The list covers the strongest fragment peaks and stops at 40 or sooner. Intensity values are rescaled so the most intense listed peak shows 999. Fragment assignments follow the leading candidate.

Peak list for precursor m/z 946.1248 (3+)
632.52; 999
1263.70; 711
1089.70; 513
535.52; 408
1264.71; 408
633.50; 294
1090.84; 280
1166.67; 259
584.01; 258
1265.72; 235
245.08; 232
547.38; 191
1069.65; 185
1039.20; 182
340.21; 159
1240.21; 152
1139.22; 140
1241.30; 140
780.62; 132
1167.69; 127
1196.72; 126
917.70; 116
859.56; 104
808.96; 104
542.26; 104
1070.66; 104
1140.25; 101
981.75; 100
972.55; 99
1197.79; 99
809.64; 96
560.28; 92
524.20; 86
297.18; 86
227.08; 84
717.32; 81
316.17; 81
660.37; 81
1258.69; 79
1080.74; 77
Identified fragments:
b2-18: 227.08
b2: 245.08
b3-18: 340.21
y10(2+): 535.52
b5-18: 542.26
y5: 547.38
b5: 560.28
y11(2+): 584.01
y12(2+): 632.52
y6: 660.37
y15(2+): 780.62
y16(2+): 808.96
y17(2+): 859.56
y9: 972.55
y19(2+) or b19(2+): 981.75
y20(2+): 1039.20
y10: 1069.65
y10 isotope: 1070.66
y21(2+): 1089.70
y22(2+): 1139.22
y11: 1166.67
y11 isotope: 1167.69
y23(2+): 1196.72
y24(2+): 1240.21
y12: 1263.70
y12 isotope: 1264.71
Proposed sequence: EDLSDVTDEDTGPAQPPPPSKLPGAFR
Probability: 0.99
Mods: none | Intensity explained: 77% | Bonds covered: 15 of 26 | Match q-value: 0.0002 | Protein: Rab-like protein 6 (Rabl6, Q5U3K5) | Protein's organism: Mus musculus | Observed mass: 2835.353 Da

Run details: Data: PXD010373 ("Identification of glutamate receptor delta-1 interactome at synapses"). The sample is from Mus musculus. Conditions of this sample: strain: Swiss; material: brain synaptic membrane fraction; time: postnatal day 15; extract: immunoprecipitation, on-bead tryptic digest. Proteins were subjected to digestion with trypsin. Instrument: Orbitrap Fusion Lumos, HCD. The fragment scans are low resolution (about ±0.5 m/z).